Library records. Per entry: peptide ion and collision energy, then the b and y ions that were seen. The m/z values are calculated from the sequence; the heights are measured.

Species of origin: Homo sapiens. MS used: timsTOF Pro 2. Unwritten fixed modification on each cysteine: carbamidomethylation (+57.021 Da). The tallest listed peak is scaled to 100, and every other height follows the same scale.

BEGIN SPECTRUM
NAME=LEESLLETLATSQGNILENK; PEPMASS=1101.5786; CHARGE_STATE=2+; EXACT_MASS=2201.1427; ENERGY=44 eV
{390.198, 28} = y3
{503.282, 100} = y4
{572.293, 38} = b5
{685.377, 38} = b6
{787.431, 25} = y7
{814.419, 20} = b7
{915.467, 24} = b8
{915.489, 45} = y8
{1002.521, 26} = y9
{1099.588, 27} = b10
{1103.569, 12} = y10
{1174.606, 26} = y11
{1200.636, 17} = b11
{1287.690, 33} = y12
{1388.738, 6} = y13
{1517.781, 13} = y14
END SPECTRUM

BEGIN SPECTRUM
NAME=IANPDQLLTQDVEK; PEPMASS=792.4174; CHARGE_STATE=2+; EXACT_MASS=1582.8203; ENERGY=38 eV
{276.155, 28} = y2
{299.171, 48} = b3
{511.251, 43} = b5
{618.309, 35} = y5
{639.310, 20} = b6
{719.357, 100} = y6
{752.394, 44} = b7
{832.441, 54} = y7
{865.478, 69} = b8
{945.525, 67} = y8
{966.525, 38} = b9
{1073.584, 18} = y9
{1188.611, 17} = y10
{1209.611, 47} = b11
{1285.663, 28} = y11
{1399.706, 52} = y12
END SPECTRUM

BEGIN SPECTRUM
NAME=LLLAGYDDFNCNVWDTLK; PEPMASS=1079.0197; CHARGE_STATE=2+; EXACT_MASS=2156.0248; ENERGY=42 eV
{340.259, 77} = b3
{361.245, 100} = y3
{468.318, 95} = b5
{631.381, 11} = b6
{662.351, 82} = y5
{746.408, 48} = b7
{861.435, 58} = b8
{875.462, 62} = y7
{1008.504, 67} = b9
{1149.536, 51} = y9
{1296.604, 52} = y10
{1411.631, 59} = y11
{1495.689, 11} = b13
END SPECTRUM

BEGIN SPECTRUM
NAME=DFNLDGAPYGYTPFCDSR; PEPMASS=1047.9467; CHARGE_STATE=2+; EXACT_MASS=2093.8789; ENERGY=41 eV
{377.146, 92} = b3
{605.257, 100} = b5
{733.315, 51} = b7
{781.330, 11} = y6
{882.377, 66} = y7
{1045.441, 60} = y8
{1050.453, 55} = b10
{1102.462, 47} = y9
{1314.564, 10} = b12
{1362.578, 45} = y11
{1605.664, 55} = y14
END SPECTRUM

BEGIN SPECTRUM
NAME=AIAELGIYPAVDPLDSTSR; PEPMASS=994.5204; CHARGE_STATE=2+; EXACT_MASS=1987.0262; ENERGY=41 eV
{256.166, 7} = b3
{262.151, 4} = y2
{363.199, 5} = y3
{385.208, 28} = b4
{450.231, 14} = y4
{498.292, 29} = b5
{555.314, 69} = b6
{565.258, 6} = y5
{668.398, 79} = b7
{678.342, 2} = y6
{775.394, 34} = y7
{831.461, 65} = b8
{890.421, 23} = y8
{928.514, 4} = b9
{989.490, 10} = y9
{999.551, 6} = b10
{1060.527, 8} = y10
{1098.619, 6} = b11
{1157.580, 100} = y11
{1213.646, 4} = b12
{1320.643, 37} = y12
{1423.783, 2} = b14
{1433.727, 4} = y13
{1490.749, 7} = y14
{1538.810, 1} = b15
{1603.833, 3} = y15
{1625.842, 1} = b16
END SPECTRUM

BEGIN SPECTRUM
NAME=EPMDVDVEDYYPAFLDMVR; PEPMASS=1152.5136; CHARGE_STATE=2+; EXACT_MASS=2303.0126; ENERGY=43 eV
{473.170, 98} = b4
{520.255, 63} = y4
{633.339, 52} = y5
{687.265, 31} = b6
{780.407, 83} = y6
{786.334, 98} = b7
{851.444, 52} = y7
{948.497, 61} = y8
{1030.403, 35} = b9
{1111.560, 100} = y9
{1274.624, 87} = y10
{1518.693, 85} = y12
END SPECTRUM

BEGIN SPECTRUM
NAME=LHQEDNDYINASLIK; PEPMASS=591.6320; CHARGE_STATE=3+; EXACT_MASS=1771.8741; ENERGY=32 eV
{251.150, 62} = b2
{260.197, 96} = y2
{379.209, 70} = b3
{460.313, 8} = y4
{508.251, 31} = b4
{531.350, 48} = y5
{623.278, 100} = b5
{645.393, 98} = y6
{737.321, 38} = b6
{758.477, 9} = y7
{852.348, 66} = b7
{921.540, 38} = y8
{1015.412, 58} = b8
{1036.567, 37} = y9
END SPECTRUM

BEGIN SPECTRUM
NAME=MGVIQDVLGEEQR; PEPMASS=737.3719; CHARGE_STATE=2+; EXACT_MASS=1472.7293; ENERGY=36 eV
{288.138, 100} = b3
{303.178, 76} = y2
{401.222, 72} = b4
{618.284, 58} = y5
{830.437, 33} = y7
{945.464, 25} = y8
{1073.522, 67} = y9
{1342.696, 47} = y12
END SPECTRUM

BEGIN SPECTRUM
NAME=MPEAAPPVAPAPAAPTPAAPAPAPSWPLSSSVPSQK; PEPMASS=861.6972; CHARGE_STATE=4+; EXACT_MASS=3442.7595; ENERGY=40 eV
{459.256, 74} = y4
{500.217, 21} = b5
{515.282, 85} = y10++
{558.325, 49} = y5
{608.322, 66} = y11++
{645.357, 30} = y6
{694.323, 22} = b7
{700.364, 94} = y13++
{732.389, 61} = y7
{784.409, 70} = y15++
{793.391, 61} = b8
{819.421, 92} = y8
{864.428, 78} = b9
{868.454, 77} = y17++
{903.973, 58} = y18++
{932.505, 60} = y9
{961.481, 28} = b10
{988.018, 100} = y20++
{1029.557, 25} = y10
{1032.518, 59} = b11
{1087.068, 53} = y22++
{1200.608, 92} = b13
{1206.632, 71} = y25++
{1271.645, 36} = b14
END SPECTRUM

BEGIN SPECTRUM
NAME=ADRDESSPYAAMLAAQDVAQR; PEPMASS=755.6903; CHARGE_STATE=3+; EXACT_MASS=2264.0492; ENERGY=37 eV
{294.125, 8} = b5++
{303.178, 5} = y2
{343.172, 4} = b3
{358.688, 3} = y6++
{374.215, 11} = y3
{381.157, 5} = b7++
{394.206, 4} = y7++
{429.683, 26} = b8++
{429.725, 1} = y8++
{458.199, 5} = b4
{473.283, 23} = y4
{486.267, 7} = y9++
{511.215, 8} = b9++
{546.733, 68} = b10++
{551.787, 3} = y10++
{582.252, 79} = b11++
{587.242, 2} = b5
{587.306, 3} = y11++
{588.310, 51} = y5
{622.824, 4} = y12++
{647.772, 13} = b12++
{674.274, 3} = b6
{704.314, 8} = b13++
{704.356, 3} = y13++
{716.369, 38} = y6
{739.833, 3} = b14++
{752.883, 3} = y14++
{761.306, 27} = b7
{775.351, 3} = b15++
{787.406, 100} = y7
{839.380, 3} = b16++
{858.359, 2} = b8
{858.443, 85} = y8
{896.894, 1} = b17++
{946.428, 1} = b18++
{971.527, 39} = y9
{1021.422, 14} = b9
{1092.459, 7} = b10
{1102.567, 7} = y10
{1163.496, 20} = b11
{1173.604, 7} = y11
{1244.642, 4} = y12
{1294.537, 19} = b12
{1407.621, 1} = b13
{1407.705, 1} = y13
{1478.658, 2} = b14
{1549.695, 2} = b15
END SPECTRUM

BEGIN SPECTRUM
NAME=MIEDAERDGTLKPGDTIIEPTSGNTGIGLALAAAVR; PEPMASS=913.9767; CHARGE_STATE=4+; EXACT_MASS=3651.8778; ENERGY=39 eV
{245.132, 48} = b2
{274.187, 28} = y2
{345.224, 75} = y3
{374.174, 10} = b3
{392.756, 84} = y8++
{416.262, 76} = y4
{487.299, 52} = y5
{489.201, 48} = b4
{600.383, 64} = y6
{671.420, 64} = y7
{680.332, 37} = b12++
{784.504, 100} = y8
{784.941, 42} = y17++
{814.883, 52} = b15++
{841.525, 70} = y9
{906.005, 89} = y19++
{954.609, 32} = y10
{960.409, 35} = b8
{978.491, 81} = b18++
{1011.631, 48} = y11
{1043.012, 48} = b19++
{1112.679, 40} = y12
{1142.062, 38} = b21++
{1185.578, 26} = b22++
{1214.089, 46} = b23++
{1226.722, 8} = y13
{1231.562, 33} = b11
{1321.634, 60} = b25++
{1350.145, 46} = b26++
{1359.657, 34} = b12
END SPECTRUM

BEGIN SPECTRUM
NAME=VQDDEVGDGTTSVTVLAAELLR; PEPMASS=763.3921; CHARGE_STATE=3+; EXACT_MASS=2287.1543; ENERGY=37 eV
{288.203, 11} = y2
{343.161, 27} = b3
{401.287, 20} = y3
{458.188, 4} = b4
{530.330, 46} = y4
{587.231, 15} = b5
{601.367, 47} = y5
{672.404, 100} = y6
{686.299, 20} = b6
{743.321, 9} = b7
{785.488, 61} = y7
{851.473, 12} = y17++
{858.348, 8} = b8
{884.556, 23} = y8
{915.369, 11} = b9
{915.994, 6} = y18++
{985.604, 53} = y9
{1016.417, 9} = b10
{1084.672, 12} = y10
{1117.464, 8} = b11
{1171.704, 7} = y11
{1204.496, 15} = b12
{1272.752, 19} = y12
{1303.565, 9} = b13
{1373.800, 10} = y13
{1404.613, 2} = b14
{1430.821, 6} = y14
{1503.681, 8} = b15
END SPECTRUM